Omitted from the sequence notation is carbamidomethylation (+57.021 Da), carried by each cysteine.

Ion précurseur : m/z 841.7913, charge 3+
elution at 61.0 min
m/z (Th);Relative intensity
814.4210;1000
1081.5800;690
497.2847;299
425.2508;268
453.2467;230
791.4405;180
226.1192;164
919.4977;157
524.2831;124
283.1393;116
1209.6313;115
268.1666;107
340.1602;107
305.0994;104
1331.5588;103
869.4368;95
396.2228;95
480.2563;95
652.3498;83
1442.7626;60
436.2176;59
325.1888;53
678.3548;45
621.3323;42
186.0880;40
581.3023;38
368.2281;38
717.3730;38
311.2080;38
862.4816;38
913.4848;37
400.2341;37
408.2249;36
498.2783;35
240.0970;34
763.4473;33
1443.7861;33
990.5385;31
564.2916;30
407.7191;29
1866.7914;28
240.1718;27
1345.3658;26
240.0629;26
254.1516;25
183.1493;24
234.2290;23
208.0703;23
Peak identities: 186.09 is internal QG; 226.12 is internal PQ; 254.15 is internal VPG; 268.17 is internal GIP; 283.14 is b3; 325.19 is internal AVPG; 340.16 is b4; 396.22 is internal PQGI; 400.23 is y4; 407.72 is y8²⁺; 425.25 is a5; 436.22 is b5-NH3; 453.25 is b5; 480.26 is y5-NH3; 497.28 is y5; 524.28 is internal PQGLQ; 581.30 is internal PQGLQG; 621.33 is b7; 678.35 is b8; 717.37 is y7; 763.45 is a9; 791.44 is b9; 814.42 is y8; 913.48 is y9; 1081.58 is y11; 1209.63 is y13; 1442.76 is b16
Candidates:
1) GPQGIPAGIPQGLQGAPAVPGYPPAGR: confident
PTMs: none; Formula: C114H179N33O32; Theoretical neutral mass: 2522.3394 Da; Precursor mass error: +5.0 ppm; Explained intensity: 80%; Protein match: Polyadenylate-binding protein (SMACR_03445, A0A8S8ZXM2); Location: 594-620

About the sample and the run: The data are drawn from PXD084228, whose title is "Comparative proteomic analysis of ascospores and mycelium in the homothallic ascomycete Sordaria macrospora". Taxon: Sordaria macrospora. Mycelium (liquid SWG, 4 days) or ascospores (solid SWG, 9-12 days) ground in liquid nitrogen, lysed; 12% SDS-PAGE lanes cut into 6 slices, in-gel digestion, C18 STAGE tips; nanoLC C18 on Q Exactive HF, data-dependent top-10 HCD. Experimental condition: genotype: wild type; medium: SWG medium. Enzyme: trypsin. Fragmentation by HCD; spectra measured on Q Exactive HF.